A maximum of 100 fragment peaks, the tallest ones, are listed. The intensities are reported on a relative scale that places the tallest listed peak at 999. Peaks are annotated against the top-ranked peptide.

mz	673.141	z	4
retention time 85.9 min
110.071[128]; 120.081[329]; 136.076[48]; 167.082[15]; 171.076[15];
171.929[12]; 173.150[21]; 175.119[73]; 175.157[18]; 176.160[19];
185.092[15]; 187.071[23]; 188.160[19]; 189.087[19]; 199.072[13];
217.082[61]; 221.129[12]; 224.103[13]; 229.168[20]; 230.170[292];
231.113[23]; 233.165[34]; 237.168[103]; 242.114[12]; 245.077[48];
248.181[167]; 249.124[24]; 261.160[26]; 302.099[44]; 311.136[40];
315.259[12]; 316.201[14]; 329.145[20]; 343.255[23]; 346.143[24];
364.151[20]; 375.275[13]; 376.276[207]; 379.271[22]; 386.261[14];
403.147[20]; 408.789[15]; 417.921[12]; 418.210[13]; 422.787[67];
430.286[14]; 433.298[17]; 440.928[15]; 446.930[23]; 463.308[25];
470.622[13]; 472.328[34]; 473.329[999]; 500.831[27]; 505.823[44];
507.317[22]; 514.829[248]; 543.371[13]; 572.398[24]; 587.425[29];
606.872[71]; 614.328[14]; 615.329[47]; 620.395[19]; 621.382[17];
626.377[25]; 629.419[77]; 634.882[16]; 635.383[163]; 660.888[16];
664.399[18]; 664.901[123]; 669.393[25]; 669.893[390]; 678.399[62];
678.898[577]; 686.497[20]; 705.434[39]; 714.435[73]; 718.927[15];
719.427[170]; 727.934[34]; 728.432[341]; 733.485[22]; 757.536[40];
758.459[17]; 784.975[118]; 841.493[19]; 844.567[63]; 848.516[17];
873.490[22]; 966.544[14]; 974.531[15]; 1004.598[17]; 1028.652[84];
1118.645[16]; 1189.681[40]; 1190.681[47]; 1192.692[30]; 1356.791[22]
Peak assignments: 376.276 y1 +K[TMT6plex] | 473.329 y2 +P | 237.168 y2^2 | 572.398 y3 +V | 629.419 y4 +G | 758.459 y5 +E | 873.490 y6 +D | 974.531 y7 +T | 587.425 b1 +[TMT6plex]-K[TMT6plex] | 686.497 b2 +V | 757.536 b3 +A | 379.271 b3^2 | 844.567 b4 +S | 422.787 b4^2 | 1028.652 b6 +PS | 514.829 b6^2 | 606.872 b8^2 +PS | 635.383 b9^2 +G | 1356.791 b10 +S | 678.898 b10^2 | 728.432 b11^2 +V | 784.975 b12^2 +L | 966.544 b15^2 +FTD | 505.823 b6-H2O^2 | 626.377 b9-H2O^2 | 669.893 b10-H2O^2 | 719.427 b11-H2O^2 | 167.082 internal SP-H2O | 185.092 internal SP | 187.071 internal EG | 189.087 internal TD-CO | 199.072 internal TD-H2O | 217.082 internal TD | 221.129 internal FT-CO | 224.103 internal PSG-H2O | 231.113 internal FT-H2O | 233.165 internal LF-CO | 242.114 internal PSG | 245.077 internal DE | 249.124 internal FT | 261.160 internal LF | 302.099 internal DEG | 329.145 internal SPSG | 364.151 internal FTD | 403.147 internal TDEG | 120.081 F immonium | 230.170 tag ion
ID: [TMT6plex]-K[TMT6plex]VASPSPSGSVLFTDEGVPK[TMT6plex]
Probability correct: 99%
Formula: C113[13C]12H204N25[15N]3O36; Calculated mass: 2688.5307 Da; Explained intensity: 75%; Bonds covered: 17 of 19; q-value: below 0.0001; Species: Homo sapiens; Neutral mass: 2688.535 Da

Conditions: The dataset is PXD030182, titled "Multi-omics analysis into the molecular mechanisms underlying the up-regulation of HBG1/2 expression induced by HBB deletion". organism=Homo sapiens. Sample conditions: strain: HUDEP2; material: cells; mixed conditions: wild type and HBB knockout. The proteins had been digested by trypsin. For these measurements the instrument was LTQ Orbitrap and fragmentation was done by HCD.